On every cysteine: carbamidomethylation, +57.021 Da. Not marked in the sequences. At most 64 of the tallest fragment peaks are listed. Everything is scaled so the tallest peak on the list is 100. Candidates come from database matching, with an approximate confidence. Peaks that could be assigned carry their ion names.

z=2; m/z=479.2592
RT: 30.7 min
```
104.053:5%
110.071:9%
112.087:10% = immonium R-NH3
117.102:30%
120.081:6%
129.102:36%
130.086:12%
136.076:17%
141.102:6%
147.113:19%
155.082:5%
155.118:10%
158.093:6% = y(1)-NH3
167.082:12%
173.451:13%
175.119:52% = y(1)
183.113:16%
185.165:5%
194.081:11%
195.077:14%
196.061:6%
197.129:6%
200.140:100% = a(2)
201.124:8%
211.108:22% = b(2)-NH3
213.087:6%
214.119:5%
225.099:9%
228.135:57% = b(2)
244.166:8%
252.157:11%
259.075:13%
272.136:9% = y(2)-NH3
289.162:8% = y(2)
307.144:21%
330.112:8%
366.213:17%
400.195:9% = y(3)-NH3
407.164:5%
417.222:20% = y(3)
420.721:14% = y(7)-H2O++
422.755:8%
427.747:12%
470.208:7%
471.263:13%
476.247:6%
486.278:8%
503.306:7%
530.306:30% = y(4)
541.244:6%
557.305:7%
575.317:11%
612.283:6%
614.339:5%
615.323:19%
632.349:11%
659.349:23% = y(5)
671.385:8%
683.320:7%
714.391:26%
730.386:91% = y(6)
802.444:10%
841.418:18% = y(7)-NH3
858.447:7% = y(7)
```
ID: VQAEIQNR
Conf.: 0.99
Calculated mass: 956.5039 Da | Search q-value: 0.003 | Protein match: Trigger factor (tig, Q8R5Z2) | Protein positions: 306-313 | Taxon: Fusobacterium nucleatum | Cleavage: one end was not made by the enzyme | Residues the ladder does not order: none

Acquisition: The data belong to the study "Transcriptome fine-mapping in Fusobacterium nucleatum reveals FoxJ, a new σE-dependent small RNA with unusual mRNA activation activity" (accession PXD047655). Sample origin: Fusobacterium nucleatum subsp. nucleatum ATCC 23726. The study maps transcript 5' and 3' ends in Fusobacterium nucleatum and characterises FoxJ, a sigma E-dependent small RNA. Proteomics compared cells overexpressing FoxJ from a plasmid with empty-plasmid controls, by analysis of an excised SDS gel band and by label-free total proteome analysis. Recorded for this sample: strain: ATCC 23726; material: cells; genome: NZ_CP028109.1. The protease here was trypsin. Spectra were acquired by HCD fragmentation; the instrument was Orbitrap Fusion.